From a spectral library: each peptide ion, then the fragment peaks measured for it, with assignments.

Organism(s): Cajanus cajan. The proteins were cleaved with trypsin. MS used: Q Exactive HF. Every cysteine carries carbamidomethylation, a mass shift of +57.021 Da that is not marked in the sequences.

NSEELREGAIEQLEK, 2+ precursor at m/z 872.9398
130.087 26 y1-NH3
147.113 34 y1
174.088 7 a2
202.082 15 b2
215.139 4 EL-CO internal
222.990 25
240.098 10 EQ-H2O internal
240.135 15
243.134 15 EL internal
258.109 8 EQ internal
258.145 39 y2-H2O
276.155 28 y2
313.114 9 b3-H2O
331.125 8 b3
353.183 4 IEQ-H2O internal
371.193 16 IEQ internal
389.239 25 y3
460.167 10 b4
493.731 4 b9^2+
499.288 9 y4-H2O
500.272 14 y4-NH3
517.298 15 y4
614.796 11 b11^2+
643.360 8 y11^2+
646.340 15 y5
669.819 4 b12-H2O^2+
678.823 4 b12^2+
707.883 7 y12^2+
729.353 13 b6
735.364 4 b13^2+
769.421 4
815.918 4 y14^2+
858.397 11 b7
863.931 9 parent-H2O^2+
864.429 39 parent-NH3^2+
887.485 9 y8
897.476 4
898.462 4
915.417 7 b8
958.459 9 a9
969.427 12 b9-NH3
986.456 49 b9
1016.521 4 y9
1027.511 9
1071.547 26 a10
1082.510 7 b10-NH3
1099.538 45 b10
1139.607 4
1155.577 9
1172.618 7 y10
1200.583 16 a11
1211.555 11 b11-NH3
1228.581 100 b11
1245.602 4
1285.712 7 y11
1328.641 16 a12
1339.620 8 b12-NH3
1356.637 73 b12
1424.702 11
1441.728 41 a13
1469.724 33 b13
1570.781 18 a14
1598.769 41 b14
1616.778 8
Conf.: 99%

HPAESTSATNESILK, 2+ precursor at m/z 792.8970
130.087 11 y1-NH3
141.102 12 PA-CO internal
147.113 26 y1
169.097 17 PA internal
175.119 5
216.098 6 TN internal
235.119 100 b2
242.186 4 y2-H2O
244.093 4 NE internal
260.197 39 y2
288.146 48 b3-H2O
298.140 19 PAE internal
313.114 12 NES-H2O internal
331.125 3 NES internal
373.281 4 y3
385.173 4 PAES internal
432.695 4 b9-H2O^2+
435.197 5 b4
460.312 14 y4
554.236 12 b11-H2O^2+
589.243 5
597.753 4 b12-H2O^2+
656.828 4
690.332 6
763.336 13 b8-H2O
781.344 6 b8
783.894 81 parent-H2O^2+
799.386 20
804.449 11 y7
846.378 4
864.384 18 b9-H2O
875.486 7 y8
882.396 13 b9
962.515 13 y9
964.465 12
978.415 5 b10-H2O
1063.560 16 y10
1101.519 6
1107.475 6 b11-H2O
1150.596 20 y11
1166.509 5
1176.489 12
1194.500 42 b12-H2O
1212.514 20 b12
1261.618 6 y12-H2O
1279.624 28 y12
1307.583 23 b13-H2O
1311.653 6
1325.582 5 b13
1350.673 33 y13
1447.724 20 y14
Conf.: 99%

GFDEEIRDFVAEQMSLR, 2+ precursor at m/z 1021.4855
173.128 4
175.119 31 y1
235.109 3
240.097 4
240.134 6
245.077 4 DE internal
288.203 4 y2
320.123 4 b3
375.235 4 y3
506.274 4 y4
578.207 5 b5
634.333 28 y5
656.393 5
732.884 45 y12^2+
763.374 4 y6
797.404 13 y13^2+
834.416 25 y7
852.921 4 y14-H2O^2+
861.927 100 y14^2+
865.402 7
933.486 5 y8
962.422 25 b8
1003.966 13
1012.482 17 parent-H2O^2+
1080.548 28 y9
1109.489 4 b9
1177.577 6
1180.557 5 a10
1195.575 24 y10
1208.557 22 b10
1279.590 6 b11
1291.623 4
1334.642 7 y11-NH3
1408.645 25 b12
1447.731 6 y12-NH3
1536.698 7 b13
1639.731 5
1839.848 16 a16
1867.842 4 b16
Conf.: 99%

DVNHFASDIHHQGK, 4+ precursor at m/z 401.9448
130.086 14 y1-NH3
130.098 4
136.076 4
142.087 23
147.113 12 y1
158.093 11
166.061 10
169.061 8
169.097 14
173.129 4
175.119 100
185.165 8
186.124 3 y2-H2O
187.108 84 a2
191.118 6
199.180 23
201.124 8
204.135 11 y2
207.088 8
219.113 4
224.057 22
224.115 6
227.175 13
235.083 43
251.151 11
252.109 34
257.140 3
266.125 14
271.177 18
275.125 17
283.104 14
285.134 4
288.203 7
303.659 21 y5^2+
314.181 13 y3-H2O
315.166 20 y3-NH3
332.192 13 y3
341.157 7
360.201 19 y6^2+
361.162 4
366.251 8
382.151 3
384.260 7
385.174 4
388.209 4 IHH internal
389.157 3
399.178 14 NHF internal
431.169 4
446.871 3
451.241 4 y4-H2O
461.231 16 y8^2+
469.252 35 y4
496.750 12 y9^2+
558.230 7
570.284 10 y10^2+
602.324 3
606.312 20 y5
638.222 4
655.246 4
671.315 4
672.276 11
718.332 3
719.396 3 y6
921.455 6 y8
Conf.: 99%